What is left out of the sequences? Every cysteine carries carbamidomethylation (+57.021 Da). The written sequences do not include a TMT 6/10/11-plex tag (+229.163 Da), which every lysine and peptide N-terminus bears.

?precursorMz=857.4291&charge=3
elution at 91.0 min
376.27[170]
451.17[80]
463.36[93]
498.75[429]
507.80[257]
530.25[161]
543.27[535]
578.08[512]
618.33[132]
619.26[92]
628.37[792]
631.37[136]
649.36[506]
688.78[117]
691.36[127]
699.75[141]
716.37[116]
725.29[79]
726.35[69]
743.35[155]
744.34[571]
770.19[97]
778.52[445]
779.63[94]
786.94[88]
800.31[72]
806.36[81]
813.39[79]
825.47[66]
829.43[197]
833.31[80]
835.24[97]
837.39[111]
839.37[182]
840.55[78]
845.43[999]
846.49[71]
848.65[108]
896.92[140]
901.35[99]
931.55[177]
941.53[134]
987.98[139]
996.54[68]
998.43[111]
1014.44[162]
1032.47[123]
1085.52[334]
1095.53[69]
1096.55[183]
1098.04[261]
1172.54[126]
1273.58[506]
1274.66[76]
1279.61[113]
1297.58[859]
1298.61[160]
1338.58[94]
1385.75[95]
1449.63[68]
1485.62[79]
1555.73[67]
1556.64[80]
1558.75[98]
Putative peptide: CSPPETLASTPDSGYSIDSK (prob. 99%)
Modified residues: only the fixed ones
Molecular formula: C104[13C]8H178N24[15N]2O40S
Calculated mass: 2569.2623 Da
Error: +1.2 ppm
Explained intensity: 58%
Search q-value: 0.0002
Protein's organism: Homo sapiens
Peak identities:
m/z 1297.58: y10
m/z 628.37: b10-H2O++
m/z 543.27: y8++ or b8++
m/z 649.36: y10++
m/z 1273.58: b10
m/z 778.52: y5
m/z 1085.52: y8 or b8
m/z 1098.04: b19++
m/z 507.80: b7++
m/z 931.55: b16-H2O++
m/z 376.27: y1
m/z 1014.44: b7
m/z 1298.61: y10 isotope
m/z 743.35: y12++ or b12++
m/z 699.75: y11++
m/z 896.92: b15++
m/z 987.98: b17-H2O++
m/z 941.53: y6
m/z 691.36: y4
m/z 1172.54: b9
m/z 1279.61: y10-H2O
m/z 998.43: y7
m/z 901.35: b6
m/z 835.24: y14++
m/z 779.63: y5 isotope
m/z 463.36: y2
m/z 786.94: b13++
m/z 806.36: b14-H2O++
m/z 451.17: b6++
m/z 1556.64: y13
m/z 1274.66: b10 isotope
m/z 800.31: b5
m/z 996.54: b7-H2O

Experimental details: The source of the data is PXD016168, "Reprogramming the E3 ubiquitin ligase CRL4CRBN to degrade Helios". The biological source of the sample is Homo sapiens. Sample conditions: run type: fraction series; strain: Jurkat; material: cells; health: T-cell acute lymphoblastic leukemia cell line; time: 4 hours; tmt channels: vehicle (DMSO) x3, ALV1 1 µM, ALV2 1 µM; fraction: 5. Proteins were subjected to digestion with trypsin. Tandem mass spectra were obtained on Orbitrap Fusion Lumos by means of CID fragmentation. Fragments were measured at unit resolution, so match them within 0.5 m/z.